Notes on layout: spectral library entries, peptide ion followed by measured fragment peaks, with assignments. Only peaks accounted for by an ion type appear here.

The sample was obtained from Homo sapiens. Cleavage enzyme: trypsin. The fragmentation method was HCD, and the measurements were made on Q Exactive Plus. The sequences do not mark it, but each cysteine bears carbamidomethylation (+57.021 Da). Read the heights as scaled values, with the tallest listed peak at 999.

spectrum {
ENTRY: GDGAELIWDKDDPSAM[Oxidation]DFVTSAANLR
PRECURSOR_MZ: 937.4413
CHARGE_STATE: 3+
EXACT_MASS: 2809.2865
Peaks
    201.087: 67 = internal AE
    201.124: 83 = internal VT
    215.139: 62 = internal EL-CO
    230.077: 140 = b3
    243.133: 68 = internal EL
    258.108: 100 = internal GAE
    263.069: 79 = internal M[Oxidation]D
    270.146: 91 = internal VTS-H2O
    273.118: 85 = a4
    288.155: 72 = internal VTS
    288.203: 73 = y2
    301.114: 111 = b4
    371.193: 117 = internal GAEL
    412.145: 95 = b5-H2O
    430.156: 137 = b5
    473.281: 170 = y4
    474.183: 72 = internal DKDD
    515.249: 124 = a6
    518.190: 93 = internal PSAM[Oxidation]D
    525.230: 145 = b6-H2O
    543.241: 307 = b6
    544.321: 124 = y5
    631.354: 381 = y6
    638.313: 67 = b7-H2O
    656.325: 184 = b7
    732.401: 999 = y7
    748.370: 128 = y14^2
    831.470: 555 = y8
    978.542: 265 = y9
    984.951: 81 = y18^2
    1077.996: 230 = y19^2
    1093.564: 347 = y10
    1134.537: 136 = y20^2
    1176.602: 91 = y11-CH4SO
    1191.066: 65 = y21^2
    1240.594: 123 = y11
    1315.582: 164 = b12
    1431.729: 80 = y14-CH4SO
    1495.718: 172 = y14
}
Assignment confidence: 99%

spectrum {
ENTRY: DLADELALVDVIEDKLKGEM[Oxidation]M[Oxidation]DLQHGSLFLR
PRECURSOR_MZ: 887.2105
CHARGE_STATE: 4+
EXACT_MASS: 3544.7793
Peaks
    243.133: 152 = internal EL
    245.077: 407 = internal DE
    300.155: 666 = b3
    314.171: 220 = internal ELA
    316.114: 538 = internal ADE
    328.186: 176 = internal LVD
    358.161: 510 = internal DEL
    415.181: 547 = b4
    415.237: 147 = y7^2
    427.257: 164 = internal ELAL
    429.198: 727 = internal LADE
    516.231: 153 = a5
    526.213: 187 = b5-H2O
    535.807: 142 = y9^2
    544.224: 659 = b5
    657.308: 331 = b6
    692.411: 380 = y6
    728.345: 339 = b7
    798.070: 170 = y20^3
    801.395: 158 = y14-CH4SO^2
    829.467: 406 = y7
    831.096: 147 = y21^3
    833.392: 258 = y14^2
    869.438: 372 = y22^3
    897.441: 163 = y15^2
    902.460: 773 = y23^3
    940.162: 691 = y24^3
    953.985: 151 = y16^2
    957.525: 205 = y8
    963.840: 999 = y25^3
    1001.536: 441 = y26^3
    1018.036: 157 = y17^2
    1018.530: 259 = y17^2 M+1
    1044.547: 213 = y27^3
    1070.620: 179 = y9
    1075.544: 211 = y18^2
    1082.882: 188 = y28^3
    1083.218: 521 = y28^3 M+1
    1106.565: 367 = y29^3
    1140.061: 379 = y19^2
    1164.602: 261 = y20-CH4SO^2
    1196.606: 401 = y20^2
    1246.142: 179 = y21^2
    1271.656: 392 = y22-CH4SO^2
    1303.662: 537 = y22^2
    1321.194: 231 = y23-CH4SO^2
    1353.188: 354 = y23^2
    1409.734: 169 = y24^2
}
Assignment confidence: 99%